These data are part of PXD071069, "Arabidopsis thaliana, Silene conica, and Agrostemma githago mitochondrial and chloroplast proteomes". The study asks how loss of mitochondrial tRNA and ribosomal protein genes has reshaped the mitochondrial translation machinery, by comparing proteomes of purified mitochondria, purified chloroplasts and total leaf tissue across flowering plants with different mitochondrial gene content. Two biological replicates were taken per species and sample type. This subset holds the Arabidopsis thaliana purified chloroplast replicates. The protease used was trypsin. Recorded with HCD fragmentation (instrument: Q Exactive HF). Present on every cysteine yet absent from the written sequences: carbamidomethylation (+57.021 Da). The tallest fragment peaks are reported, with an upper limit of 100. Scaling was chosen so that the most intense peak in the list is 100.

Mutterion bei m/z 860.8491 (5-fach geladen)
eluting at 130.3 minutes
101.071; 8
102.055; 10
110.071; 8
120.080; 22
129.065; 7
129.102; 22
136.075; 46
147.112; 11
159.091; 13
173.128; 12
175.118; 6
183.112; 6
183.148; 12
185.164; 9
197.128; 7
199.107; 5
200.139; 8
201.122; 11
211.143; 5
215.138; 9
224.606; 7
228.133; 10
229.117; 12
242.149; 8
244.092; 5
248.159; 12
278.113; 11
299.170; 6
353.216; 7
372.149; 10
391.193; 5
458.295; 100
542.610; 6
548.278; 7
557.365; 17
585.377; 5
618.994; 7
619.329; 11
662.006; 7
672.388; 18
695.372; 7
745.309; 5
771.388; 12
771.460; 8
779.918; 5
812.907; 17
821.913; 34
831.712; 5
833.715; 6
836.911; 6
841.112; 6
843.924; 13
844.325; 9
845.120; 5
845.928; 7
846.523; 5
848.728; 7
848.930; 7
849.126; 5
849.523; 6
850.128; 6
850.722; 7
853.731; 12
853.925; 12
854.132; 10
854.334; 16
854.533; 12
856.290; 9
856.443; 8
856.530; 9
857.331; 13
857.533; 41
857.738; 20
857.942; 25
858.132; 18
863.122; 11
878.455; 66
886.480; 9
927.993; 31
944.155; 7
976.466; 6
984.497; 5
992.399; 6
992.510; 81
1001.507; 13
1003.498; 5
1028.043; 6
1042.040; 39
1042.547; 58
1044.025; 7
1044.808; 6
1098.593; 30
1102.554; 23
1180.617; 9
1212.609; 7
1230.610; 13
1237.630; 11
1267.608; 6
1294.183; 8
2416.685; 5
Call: RAQEAVVNGRPFSETLVEVLYNINEQLQTDDVDVPLTK [90%]
Mods: none
Chemical formula: C188H303N51O64
Precursor error: +1.6 ppm
Intensity explained: 62%
Bonds covered: 17 of 37
Peak identities:
- 101.07: immonium Q
- 102.06: immonium E
- 120.08: immonium F
- 129.10: y(1)-H2O
- 136.08: immonium Y
- 147.11: y(1)
- 183.15: PL-CO internal
- 197.13: VP internal
- 200.14: NI-CO internal
- 201.12: VE-CO internal
- 211.14: PL internal
- 215.14: TL internal
- 228.13: NI internal
- 229.12: VE internal
- 242.15: QL internal
- 244.09: NE internal
- 248.16: y(2)
- 278.11: YN internal
- 372.15: NEQ internal
- 391.19: LYN internal
- 458.30: y(4)
- 548.28: b(15)^3
- 557.37: y(5)
- 618.99: b(17)^3
- 619.33: b(17)^3 isotope
- 662.01: b(18)^3
- 672.39: y(6)
- 771.39: b(14)^2
- 771.46: y(7)
- 812.91: b(15)-H2O^2
- 821.91: b(15)^2
- 878.46: b(16)^2
- 886.48: y(8)
- 927.99: b(17)^2
- 992.51: b(18)^2
- 1001.51: y(9)
- 1042.04: b(19)^2
- 1042.55: b(19)^2 isotope
- 1098.59: b(20)^2
- 1102.55: y(10)
- 1212.61: y(11)-H2O
- 1230.61: y(11)